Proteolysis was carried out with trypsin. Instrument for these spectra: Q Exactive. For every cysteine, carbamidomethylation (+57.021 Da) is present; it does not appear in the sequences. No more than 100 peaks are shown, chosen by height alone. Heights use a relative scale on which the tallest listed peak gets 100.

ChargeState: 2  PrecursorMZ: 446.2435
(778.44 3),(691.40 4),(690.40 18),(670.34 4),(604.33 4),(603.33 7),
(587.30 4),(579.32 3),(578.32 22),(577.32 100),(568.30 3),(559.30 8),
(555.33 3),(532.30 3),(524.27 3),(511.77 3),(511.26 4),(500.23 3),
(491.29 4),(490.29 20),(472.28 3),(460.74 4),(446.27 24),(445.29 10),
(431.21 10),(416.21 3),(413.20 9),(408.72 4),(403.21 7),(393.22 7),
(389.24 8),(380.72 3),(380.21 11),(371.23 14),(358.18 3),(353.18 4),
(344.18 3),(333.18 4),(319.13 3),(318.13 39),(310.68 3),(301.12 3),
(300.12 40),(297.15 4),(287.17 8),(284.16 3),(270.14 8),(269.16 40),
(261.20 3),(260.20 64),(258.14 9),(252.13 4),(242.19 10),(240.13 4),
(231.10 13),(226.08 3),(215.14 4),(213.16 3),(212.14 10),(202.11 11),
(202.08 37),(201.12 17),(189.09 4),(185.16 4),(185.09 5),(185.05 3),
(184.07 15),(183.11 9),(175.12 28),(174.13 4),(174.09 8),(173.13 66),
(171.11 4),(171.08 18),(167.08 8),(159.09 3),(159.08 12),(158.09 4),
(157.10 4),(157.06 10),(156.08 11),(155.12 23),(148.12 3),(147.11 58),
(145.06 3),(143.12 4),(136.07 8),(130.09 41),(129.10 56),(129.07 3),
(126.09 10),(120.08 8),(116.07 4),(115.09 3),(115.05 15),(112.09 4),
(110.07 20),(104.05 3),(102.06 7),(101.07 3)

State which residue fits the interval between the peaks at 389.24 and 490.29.
The spacing comes out at 101.05. That corresponds to threonine (T), residue mass 101.05.

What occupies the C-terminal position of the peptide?
Lysine (K).

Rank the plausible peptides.
1. GGSLSTEIK, 0.99

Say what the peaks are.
[(147.11, "y(1)"), (260.20, "y(2)"), (389.24, "y(3)"), (490.29, "y(4)"), (577.32, "y(5)"), (690.40, "y(6)"), (115.05, "b(2)"), (202.08, "b(3)"), (129.10, "y(1)-H2O"), (130.09, "y(1)-NH3"), (242.19, "y(2)-H2O"), (371.23, "y(3)-H2O"), (472.28, "y(4)-H2O"), (559.30, "y(5)-H2O"), (380.21, "y(7)-H2O²⁺"), (408.72, "y(8)-H2O²⁺"), (184.07, "b(3)-H2O"), (297.15, "b(4)-H2O"), (174.09, "a(3)"), (240.13, "int GSL-H2O"), (258.14, "int GSL"), (300.12, "int STE-H2O"), (318.13, "int STE"), (344.18, "int TEI"), (431.21, "int LSTE"), (102.06, "Imm-E"), (148.12, "y(1) isotope"), (261.20, "y(2) isotope"), (301.12, "int STE-H2O isotope"), (319.13, "int STE isotope"), (380.72, "y(7)-H2O²⁺ isotope"), (491.29, "y(4) isotope"), (578.32, "y(5) isotope"), (579.32, "y(5) 2nd isotope"), (691.40, "y(6) isotope")]

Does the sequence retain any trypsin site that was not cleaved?
Count: 0.

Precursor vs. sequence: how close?
That is an error of +1.7 ppm, since the calculated m/z is 446.2427.

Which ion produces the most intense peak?
The identity of the m/z 577.32 peak is y(5): the last 5 residues (STEIK), charge 1+.